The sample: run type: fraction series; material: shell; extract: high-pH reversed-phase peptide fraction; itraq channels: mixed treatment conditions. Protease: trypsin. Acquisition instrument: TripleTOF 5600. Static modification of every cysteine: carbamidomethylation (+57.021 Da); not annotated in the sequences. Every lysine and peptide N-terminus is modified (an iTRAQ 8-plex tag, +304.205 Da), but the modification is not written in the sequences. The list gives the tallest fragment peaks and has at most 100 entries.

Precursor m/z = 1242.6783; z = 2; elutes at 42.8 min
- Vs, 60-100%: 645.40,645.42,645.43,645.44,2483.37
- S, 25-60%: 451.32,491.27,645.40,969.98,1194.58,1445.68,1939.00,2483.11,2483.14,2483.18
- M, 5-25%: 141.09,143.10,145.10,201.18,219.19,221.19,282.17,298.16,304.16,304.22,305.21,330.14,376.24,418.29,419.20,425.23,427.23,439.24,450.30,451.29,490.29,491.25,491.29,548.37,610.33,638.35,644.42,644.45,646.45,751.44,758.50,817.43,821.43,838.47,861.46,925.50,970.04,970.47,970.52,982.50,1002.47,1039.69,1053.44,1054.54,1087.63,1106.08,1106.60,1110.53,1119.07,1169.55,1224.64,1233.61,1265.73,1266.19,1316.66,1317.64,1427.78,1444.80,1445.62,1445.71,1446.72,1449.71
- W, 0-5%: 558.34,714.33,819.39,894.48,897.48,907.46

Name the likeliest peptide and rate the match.
AN(deam)FLSSEDFEPALIPPK (probable)

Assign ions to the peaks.
645.43 y3+
451.32 y1+
1445.68 b10+
1169.55 b8+
548.37 y2+
1054.54 b7+
751.44 b4+
376.24 b1+
1039.69 y7+
758.50 y4+
638.35 b3+
821.43 b5-NH3+
838.47 b5+
925.50 b6+

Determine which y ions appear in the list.
y1, y2, y3, y4 and y7.